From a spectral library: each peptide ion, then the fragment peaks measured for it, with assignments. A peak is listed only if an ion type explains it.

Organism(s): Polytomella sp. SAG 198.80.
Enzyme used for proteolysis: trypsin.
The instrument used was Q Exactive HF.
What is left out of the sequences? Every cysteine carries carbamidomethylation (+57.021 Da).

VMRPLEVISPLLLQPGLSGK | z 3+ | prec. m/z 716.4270
104.053	1	imm(M)
183.149	4	int(PL-CO)
201.123	2	int(IS)
203.122	2	a2
211.144	5	int(PL)
227.175	1	int(LL)
242.150	1	int(LQ)
268.166	1	int(PGL)
291.166	7	y3
298.176	4	int(ISP)
324.228	5	int(PLL)
355.196	2	int(PGLS)
363.702	2	b6++
387.220	4	b3
404.252	2	y4
411.259	4	int(ISPL)
413.234	3	b7++
437.314	2	int(PLLL)
439.258	2	int(PLEV)
461.271	5	y5
469.779	2	b8++
504.291	9	b9-H2O++
513.297	4	b9++
540.314	7	y6-H2O
552.816	3	b10-H2O++
558.324	100	y6
565.371	3	int(PLLLQ)
597.356	2	b5
618.358	1	b11++
669.358	36	y7-NH3
686.385	10	y7
698.397	3	a6
726.397	65	b6
797.471	19	a7
799.467	38	y8
825.465	90	b7
910.556	31	a8
912.551	50	y9
938.548	49	b8
997.585	33	a9
1007.571	52	b9-H2O
1025.586	88	b9
1122.688	42	y11
1207.724	36	a11
1235.717	57	b11
1348.803	25	b12
Match probability: 99%

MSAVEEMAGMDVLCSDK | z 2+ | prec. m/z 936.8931
272.105	18	b3-H2O
290.116	14	b3
349.171	8	y3
358.161	3	int(VEE)
372.121	3	int(EEM-H2O)
390.132	3	int(EEM)
509.200	33	y4
604.269	3	y5-H2O
622.284	37	y5
629.258	3	b6-H2O
647.267	5	b6
721.350	23	y6
836.379	25	y7
967.411	17	y8
1024.436	97	y9
1095.474	100	y10
1226.517	50	y11
1355.551	40	y12
1484.592	60	y13
Match probability: 99%

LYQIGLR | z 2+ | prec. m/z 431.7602
101.071	1	imm(Q)
136.076	18	imm(Y)
175.119	11	y1
249.160	19	a2
277.155	3	b2
288.203	3	y2
292.131	3	int(YQ)
328.198	4	y3-NH3
345.225	18	y3
441.285	3	y4-NH3
458.308	36	y4
569.343	32	y5-NH3
586.367	100	y5
749.429	72	y6
Match probability: 99%

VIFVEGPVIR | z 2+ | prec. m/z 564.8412
120.081	4	imm(F)
175.118	3	y1
185.164	7	a2
213.159	5	b2
219.149	4	int(FV-CO)
247.143	1	int(FV)
271.178	1	y5++
360.227	3	b3
467.301	1	y4-NH3
484.320	3	y4
524.317	2	y5-NH3
541.345	31	y5
652.372	4	y6-H2O
670.386	46	y6
769.455	35	y7
916.521	100	y8
Match probability: 99%

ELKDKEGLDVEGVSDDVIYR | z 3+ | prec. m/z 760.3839
136.075	2	imm(Y)
175.119	3	y1
201.123	4	int(LD-CO)
215.138	4	a2
229.117	1	int(LD)
240.133	2	int(KE-H2O)
258.144	1	int(KE)
286.139	2	int(GLD)
318.093	1	int(SDD)
321.153	1	y2-NH3
357.213	1	int(LKD)
417.159	2	int(VSDD)
451.263	4	y3
468.244	4	b4-H2O
505.760	15	b9-H2O++
514.762	3	b9++
550.333	18	y4
648.322	9	y5-NH3
665.361	24	y5
725.385	9	b6-H2O
780.384	24	y6
782.404	5	b7-H2O
849.409	3	y7-H2O
867.417	100	y7
895.482	5	b8-H2O
897.433	6	y16++
966.488	20	y8
1010.504	14	b9-H2O
1023.506	100	y9
1028.525	8	b9
1134.550	27	y10-H2O
1152.548	55	y10
1251.618	17	y11
Match probability: 98%